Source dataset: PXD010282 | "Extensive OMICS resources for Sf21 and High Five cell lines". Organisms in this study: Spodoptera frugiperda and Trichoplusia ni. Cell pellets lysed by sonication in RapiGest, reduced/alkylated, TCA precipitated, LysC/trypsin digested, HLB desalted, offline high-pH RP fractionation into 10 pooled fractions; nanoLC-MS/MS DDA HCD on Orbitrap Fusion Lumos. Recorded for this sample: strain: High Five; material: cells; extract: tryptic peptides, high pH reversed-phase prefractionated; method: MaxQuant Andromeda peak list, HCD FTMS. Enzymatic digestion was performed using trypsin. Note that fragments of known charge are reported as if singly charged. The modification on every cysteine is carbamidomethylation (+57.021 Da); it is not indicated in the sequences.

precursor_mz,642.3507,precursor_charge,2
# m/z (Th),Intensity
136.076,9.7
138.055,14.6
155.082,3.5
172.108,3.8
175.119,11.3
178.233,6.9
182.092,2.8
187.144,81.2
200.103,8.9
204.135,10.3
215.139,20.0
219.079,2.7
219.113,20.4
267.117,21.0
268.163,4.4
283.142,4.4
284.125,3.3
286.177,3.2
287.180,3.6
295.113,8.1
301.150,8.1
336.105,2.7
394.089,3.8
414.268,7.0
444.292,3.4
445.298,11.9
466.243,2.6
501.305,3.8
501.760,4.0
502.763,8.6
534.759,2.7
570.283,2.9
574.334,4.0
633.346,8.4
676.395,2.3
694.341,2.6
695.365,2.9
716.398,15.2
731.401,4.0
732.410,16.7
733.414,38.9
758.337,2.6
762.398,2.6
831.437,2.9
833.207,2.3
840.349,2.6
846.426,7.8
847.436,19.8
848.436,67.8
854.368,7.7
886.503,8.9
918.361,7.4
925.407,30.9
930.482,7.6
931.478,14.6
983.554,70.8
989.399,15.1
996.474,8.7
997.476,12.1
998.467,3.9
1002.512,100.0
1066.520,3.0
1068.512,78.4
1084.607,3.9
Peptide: QATPGISQSPLGK
Conf.: almost certain, 99%
Modified residues: none
Chemical formula: C55H94N16O19
Calculated monoisotopic mass: 1282.6881 Da
Error: -1.0 ppm
Matched intensity: 18%
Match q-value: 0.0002
From protein: WD repeat-containing protein 81 (LOC113492101, A0A7E5VA97)
Residues: 293-305
Species: Trichoplusia ni
Annotation: 983.554 [y(10)], 716.398 [y(7)], 204.135 [y(2)], 200.103 [b(2)], 886.503 [y(9)], 633.346 [prec-H2O 2+], 301.150 [b(3)], 414.268 [y(4)], 283.142 [b(3)-H2O], 1084.607 [y(11)], 172.108 [a(2)], 501.305 [y(5)], 284.125 [b(3)-NH3], 182.092 [b(2)-H2O]